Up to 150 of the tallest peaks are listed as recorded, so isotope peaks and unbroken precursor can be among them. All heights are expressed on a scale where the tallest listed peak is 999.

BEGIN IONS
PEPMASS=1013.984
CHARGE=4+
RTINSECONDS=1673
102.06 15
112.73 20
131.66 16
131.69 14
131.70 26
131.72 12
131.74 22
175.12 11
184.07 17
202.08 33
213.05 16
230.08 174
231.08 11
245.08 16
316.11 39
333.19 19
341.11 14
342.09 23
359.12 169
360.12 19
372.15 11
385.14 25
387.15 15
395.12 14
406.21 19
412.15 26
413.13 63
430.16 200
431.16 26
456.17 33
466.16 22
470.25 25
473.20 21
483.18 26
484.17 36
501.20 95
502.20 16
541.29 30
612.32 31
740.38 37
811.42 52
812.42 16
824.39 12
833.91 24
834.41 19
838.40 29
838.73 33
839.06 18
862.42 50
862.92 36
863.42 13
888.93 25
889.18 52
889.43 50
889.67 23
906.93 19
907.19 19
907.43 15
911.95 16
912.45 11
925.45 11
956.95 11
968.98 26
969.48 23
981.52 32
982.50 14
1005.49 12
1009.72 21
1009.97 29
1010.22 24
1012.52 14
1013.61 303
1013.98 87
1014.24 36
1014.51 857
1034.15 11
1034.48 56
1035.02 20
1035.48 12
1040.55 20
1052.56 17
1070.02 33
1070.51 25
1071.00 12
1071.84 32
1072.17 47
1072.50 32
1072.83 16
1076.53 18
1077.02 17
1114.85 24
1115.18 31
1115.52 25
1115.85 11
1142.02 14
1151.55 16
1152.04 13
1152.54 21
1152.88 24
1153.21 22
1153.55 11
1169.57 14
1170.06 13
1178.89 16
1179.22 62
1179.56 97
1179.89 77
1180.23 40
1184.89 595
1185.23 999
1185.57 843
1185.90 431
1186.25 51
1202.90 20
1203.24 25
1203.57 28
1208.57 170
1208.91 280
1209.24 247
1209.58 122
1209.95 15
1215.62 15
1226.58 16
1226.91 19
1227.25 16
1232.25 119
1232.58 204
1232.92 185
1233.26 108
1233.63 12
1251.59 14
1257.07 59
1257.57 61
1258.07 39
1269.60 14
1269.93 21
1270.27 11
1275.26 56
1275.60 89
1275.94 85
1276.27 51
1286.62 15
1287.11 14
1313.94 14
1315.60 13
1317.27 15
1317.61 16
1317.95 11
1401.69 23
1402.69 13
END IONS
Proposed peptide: NDEAAPLELRGPNYPNYAMNVGHQGEYAGIAQAAHSAR - high
PTMs: none
Molecular formula: C174H262N54O57S
Monoisotopic mass: 4051.8984 Da
Bond coverage: 27 of 37
Protein: Methyl-coenzyme M reductase subunit alpha (mcrA, Q6LWZ5)
Species: Methanococcus maripaludis
Observed mass: 4051.907 Da
Order not fixed by the main ion series: N1-D2, P6-L7, R10-Y14, H23-Q24, G25-E26, G29-I30, S36-A37
Fragment matches:
102.06 → imm E
175.12 → y1
202.08 → a2
213.05 → b2-NH3
230.08 → b2
231.08 → b2 isotope
245.08 → int(DE)
316.11 → int(DEA)
333.19 → y3
341.11 → b3-H2O
342.09 → b3-NH3
359.12 → b3
360.12 → b3 isotope
387.15 → int(DEAA)
406.21 → y8 2+
412.15 → b4-H2O
413.13 → b4-NH3
430.16 → b4
431.16 → b4 isotope
470.25 → y4
473.20 → a5
483.18 → b5-H2O
484.17 → b5-NH3
501.20 → b5
502.20 → b5 isotope
541.29 → y5
612.32 → y6
740.38 → y7
811.42 → y8
812.42 → y8 isotope
833.91 → y16 2+
834.41 → y16 2+ isotope
838.40 → y24 3+
838.73 → y24 3+ isotope
839.06 → y24 3+ 2nd isotope
862.42 → y17 2+
862.92 → y17 2+ isotope
863.42 → y17 2+ 2nd isotope
911.95 → y18 2+
912.45 → y18 2+ isotope
968.98 → y19 2+
969.48 → y19 2+ isotope
981.52 → y10
1009.72 → precursor-NH3 4+
1009.97 → precursor-NH3 4+ isotope
1010.22 → precursor-NH3 4+ 2nd isotope
1013.98 → precursor 4+
1034.15 → y29 3+
1034.48 → y20 2+
1052.56 → y11
1070.02 → y21 2+
1070.51 → y21 2+ isotope
1071.84 → y30 3+
1072.17 → y30 3+ isotope
1072.50 → y30 3+ 2nd isotope
1072.83 → y30 3+ 3rd isotope
1114.85 → y31 3+
1115.18 → y31 3+ isotope
1115.52 → y31 3+ 2nd isotope
1115.85 → y31 3+ 3rd isotope
1151.55 → y22 2+
1152.04 → y22 2+ isotope
1152.54 → y22 2+ 2nd isotope
1208.57 → y23 2+
1215.62 → y12
1401.69 → y14
1402.69 → y14 isotope

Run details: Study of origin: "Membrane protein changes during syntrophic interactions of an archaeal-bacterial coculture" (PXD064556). The study covers Nitratidesulfovibrio vulgaris str. Hildenborough and Methanococcus maripaludis S2. Recorded for this sample: treatment: monoculture; material: whole cells; medium: CCMA medium, anaerobic, 37 °C; time: stationary phase. Digested with trypsin. Peptides were fragmented with HCD and the spectra were recorded on Orbitrap Exploris 480.